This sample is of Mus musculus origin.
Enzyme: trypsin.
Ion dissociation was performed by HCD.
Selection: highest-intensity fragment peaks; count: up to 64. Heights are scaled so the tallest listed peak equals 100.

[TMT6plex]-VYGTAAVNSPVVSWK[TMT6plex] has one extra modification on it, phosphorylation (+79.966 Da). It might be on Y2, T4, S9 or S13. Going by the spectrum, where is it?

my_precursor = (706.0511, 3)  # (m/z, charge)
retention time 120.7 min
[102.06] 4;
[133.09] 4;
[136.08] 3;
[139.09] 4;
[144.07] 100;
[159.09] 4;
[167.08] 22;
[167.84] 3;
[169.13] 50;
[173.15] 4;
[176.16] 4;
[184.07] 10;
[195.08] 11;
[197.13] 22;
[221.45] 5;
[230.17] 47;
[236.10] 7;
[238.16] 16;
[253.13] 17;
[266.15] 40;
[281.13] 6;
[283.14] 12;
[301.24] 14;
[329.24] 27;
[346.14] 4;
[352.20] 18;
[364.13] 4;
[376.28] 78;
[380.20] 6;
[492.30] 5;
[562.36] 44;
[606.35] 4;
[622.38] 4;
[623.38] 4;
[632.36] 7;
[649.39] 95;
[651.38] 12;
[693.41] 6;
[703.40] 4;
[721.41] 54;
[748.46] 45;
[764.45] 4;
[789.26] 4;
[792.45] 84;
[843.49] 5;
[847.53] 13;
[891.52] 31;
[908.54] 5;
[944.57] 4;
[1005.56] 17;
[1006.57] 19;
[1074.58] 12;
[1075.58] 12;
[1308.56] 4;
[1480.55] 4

So it is S9: [TMT6plex]-VYGTAAVNS[Phospho]PVVSWK[TMT6plex]. Looking at y4 at 748.46, y5 at 847.53 and y6 at 944.57, the match is with S9, not with S13. Looking at b5 at 721.41, b6 at 792.45 and b7 at 891.52, the match is with S9, not with T4. The ions b5 at 721.41, b6 at 792.45 and b7 at 891.52 fit S9 and not Y2.

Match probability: 0.99
Interpreted peaks: imm. Y 136.08 | imm. W 159.09 | PV-CO internal 169.13 | PV internal 197.13 | cleaved tag 230.17 | a1 301.24 | b1 329.24 | S[Phospho]PV internal 364.13 | y1 376.28 | b2 492.30 | y2 562.36 | b4-H2O 632.36 | y3 649.39 | a5 693.41 | b5-H2O 703.40 | b5 721.41 | y4 748.46 | a6 764.45 | b6 792.45 | y5 847.53 | b7 891.52 | y6 944.57 | b8 1005.56 | b8 isotope 1006.57 | b9-H3PO4 1074.58 | b9-H3PO4 isotope 1075.58